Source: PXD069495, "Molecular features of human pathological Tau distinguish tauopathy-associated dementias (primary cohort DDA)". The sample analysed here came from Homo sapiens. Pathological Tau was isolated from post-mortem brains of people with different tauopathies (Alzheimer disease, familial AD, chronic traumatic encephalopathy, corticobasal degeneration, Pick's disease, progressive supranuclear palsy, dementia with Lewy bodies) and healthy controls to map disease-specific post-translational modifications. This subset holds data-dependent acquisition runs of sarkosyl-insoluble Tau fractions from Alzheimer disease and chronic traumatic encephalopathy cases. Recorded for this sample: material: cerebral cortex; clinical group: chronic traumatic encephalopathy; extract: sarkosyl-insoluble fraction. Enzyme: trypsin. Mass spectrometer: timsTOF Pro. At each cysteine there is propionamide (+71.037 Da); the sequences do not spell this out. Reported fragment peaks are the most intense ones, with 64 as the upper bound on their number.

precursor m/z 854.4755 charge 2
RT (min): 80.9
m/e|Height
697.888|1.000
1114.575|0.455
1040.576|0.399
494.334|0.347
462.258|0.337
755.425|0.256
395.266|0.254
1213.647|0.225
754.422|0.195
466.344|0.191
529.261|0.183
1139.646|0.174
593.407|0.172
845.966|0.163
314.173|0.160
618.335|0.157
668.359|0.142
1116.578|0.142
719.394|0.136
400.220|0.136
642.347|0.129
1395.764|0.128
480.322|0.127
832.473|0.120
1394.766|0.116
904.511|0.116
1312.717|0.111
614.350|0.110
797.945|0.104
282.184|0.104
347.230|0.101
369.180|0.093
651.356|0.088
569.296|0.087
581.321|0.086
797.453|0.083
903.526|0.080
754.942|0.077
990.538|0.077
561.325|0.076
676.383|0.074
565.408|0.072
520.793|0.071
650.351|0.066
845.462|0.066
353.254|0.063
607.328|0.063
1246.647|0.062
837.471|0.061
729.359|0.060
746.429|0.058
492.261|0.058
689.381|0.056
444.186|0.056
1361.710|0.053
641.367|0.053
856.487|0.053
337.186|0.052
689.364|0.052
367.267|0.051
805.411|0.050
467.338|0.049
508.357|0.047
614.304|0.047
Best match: AELPASVHALTGVDLSK (confidence 0.99)
Molecular formula: C75H126N20O25 | Mass error: +9.4 ppm | Matched intensity: 46% | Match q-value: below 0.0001 | Species: Homo sapiens | Order not fixed by the main ion series: A1-E2, P4-S6, T11-G12, L15-K17
Fragment ions:
y14++	697.888
y10	1040.576
y4	462.258
y15++	754.422
y11	1139.646
parent-NH3++	845.966
b3	314.173
b7	668.359
y7	719.394
y14 isotope	1395.764
y8	832.473
y14	1394.766
internal-LPA	282.184
y3	347.230
b6	569.296
y9	903.526
y5	561.325
y10++	520.793
b7-H2O	650.351
parent-H2O++	845.462
internal-PASVH	492.261
b14	1361.710
y14-NH3++	689.364
b8	805.411